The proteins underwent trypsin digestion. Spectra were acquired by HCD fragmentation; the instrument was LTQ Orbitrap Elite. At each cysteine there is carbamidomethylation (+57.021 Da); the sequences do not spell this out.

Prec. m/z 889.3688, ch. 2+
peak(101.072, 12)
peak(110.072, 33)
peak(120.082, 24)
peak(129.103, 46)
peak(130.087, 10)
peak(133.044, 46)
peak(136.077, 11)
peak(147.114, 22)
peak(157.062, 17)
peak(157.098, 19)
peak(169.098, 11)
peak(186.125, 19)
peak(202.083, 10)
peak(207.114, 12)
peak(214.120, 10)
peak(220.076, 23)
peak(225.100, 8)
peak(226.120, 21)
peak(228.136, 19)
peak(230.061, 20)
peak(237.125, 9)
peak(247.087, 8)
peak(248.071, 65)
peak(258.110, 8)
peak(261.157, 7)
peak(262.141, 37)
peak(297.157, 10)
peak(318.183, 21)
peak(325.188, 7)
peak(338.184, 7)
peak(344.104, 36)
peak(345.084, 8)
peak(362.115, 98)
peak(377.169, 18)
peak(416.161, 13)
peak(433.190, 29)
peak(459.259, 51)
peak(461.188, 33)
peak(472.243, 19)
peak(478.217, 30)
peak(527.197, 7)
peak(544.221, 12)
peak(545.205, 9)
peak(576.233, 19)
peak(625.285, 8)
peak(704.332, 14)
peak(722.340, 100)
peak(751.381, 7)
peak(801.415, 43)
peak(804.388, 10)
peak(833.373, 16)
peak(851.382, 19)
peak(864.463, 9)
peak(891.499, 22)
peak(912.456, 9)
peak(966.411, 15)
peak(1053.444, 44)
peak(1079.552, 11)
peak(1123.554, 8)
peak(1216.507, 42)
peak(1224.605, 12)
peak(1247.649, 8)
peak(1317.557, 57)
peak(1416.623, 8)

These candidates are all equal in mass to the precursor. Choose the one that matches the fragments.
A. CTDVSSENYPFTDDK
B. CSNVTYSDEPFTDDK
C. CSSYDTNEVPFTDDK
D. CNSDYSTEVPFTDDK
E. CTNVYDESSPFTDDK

B fits best. b and y ions matched: 6 for A, 15 for B, 7 for C, 8 for D and 6 for E.

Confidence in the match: near certain, 99%
Peak assignments: 147.11 (y1) | 262.14 (y2) | 377.17 (y3) | 478.22 (y4) | 625.29 (y5) | 722.34 (y6) | 851.38 (y7) | 966.41 (y8) | 1053.44 (y9) | 1216.51 (y10) | 1317.56 (y11) | 1416.62 (y12) | 248.07 (b2) | 362.12 (b3) | 461.19 (b4) | 129.10 (y1-18) | 130.09 (y1-17) | 704.33 (y6-18) | 833.37 (y7-18) | 230.06 (b2-18) | 344.10 (b3-18) | 345.08 (b3-17) | 544.22 (b5-18) | 545.21 (b5-17) | 133.04 (a1) | 220.08 (a2) | 433.19 (a4) | 186.13 (int NV-28) | 202.08 (int SN) | 214.12 (int NV) | 576.23 (int PFTDD) | 120.08 (imm(F)) | 136.08 (imm(Y))